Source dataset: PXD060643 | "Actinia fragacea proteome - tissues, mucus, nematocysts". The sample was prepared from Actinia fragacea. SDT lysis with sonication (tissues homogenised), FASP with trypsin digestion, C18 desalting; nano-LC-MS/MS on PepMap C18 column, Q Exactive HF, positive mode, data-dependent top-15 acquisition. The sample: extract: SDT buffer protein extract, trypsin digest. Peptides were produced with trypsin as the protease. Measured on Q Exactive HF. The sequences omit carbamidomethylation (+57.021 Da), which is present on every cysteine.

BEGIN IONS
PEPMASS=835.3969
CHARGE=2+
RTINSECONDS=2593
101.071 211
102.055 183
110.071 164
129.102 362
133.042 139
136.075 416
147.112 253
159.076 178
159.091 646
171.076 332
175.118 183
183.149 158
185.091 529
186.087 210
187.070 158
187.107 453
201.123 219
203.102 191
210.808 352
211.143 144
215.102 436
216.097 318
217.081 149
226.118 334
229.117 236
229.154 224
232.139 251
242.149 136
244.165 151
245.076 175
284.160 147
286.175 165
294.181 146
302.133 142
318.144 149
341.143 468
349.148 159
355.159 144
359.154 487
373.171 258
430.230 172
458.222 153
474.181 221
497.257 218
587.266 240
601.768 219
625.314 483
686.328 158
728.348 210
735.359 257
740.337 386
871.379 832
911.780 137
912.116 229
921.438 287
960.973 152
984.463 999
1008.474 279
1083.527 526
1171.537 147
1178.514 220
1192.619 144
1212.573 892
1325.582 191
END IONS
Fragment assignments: imm. Q at 101.071, imm. E at 102.055, imm. H at 110.071, y_1 at 175.118, int(QG) at 186.087, a_2 at 187.107, b_2 at 215.102, y_2 at 232.139, b_3 at 302.133, b_4-H2O at 341.143, b_4 at 359.154, int(SGVE) at 373.171, a_5 at 430.230, b_5 at 458.222, y_4 at 497.257, b_6 at 587.266, y_5 at 625.314, b_7 at 686.328, y_13++ at 728.348, y_6 at 740.337, y_7 at 871.379, y_8 at 984.463, y_9 at 1083.527, y_10 at 1212.573
Shortlist:
1) DVSGVEVLMDQHQGR 90%
Modifications: none; Formula: C68H112N22O25S; Theoretical neutral mass: 1668.7890 Da; Explained intensity: 49%; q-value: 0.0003; From protein: Spectrin beta chain (LOC116290061, A0A6P8HCV3); Precursor neutral mass: 1668.779 Da
Probably mixed in: LDTGNYSWGSESVTR, charge 2, m/z 836.38; its peaks: b_2 at 229.117, y_7 at 735.359, y_8 at 921.438, y_9 at 1008.474, y_10 at 1171.537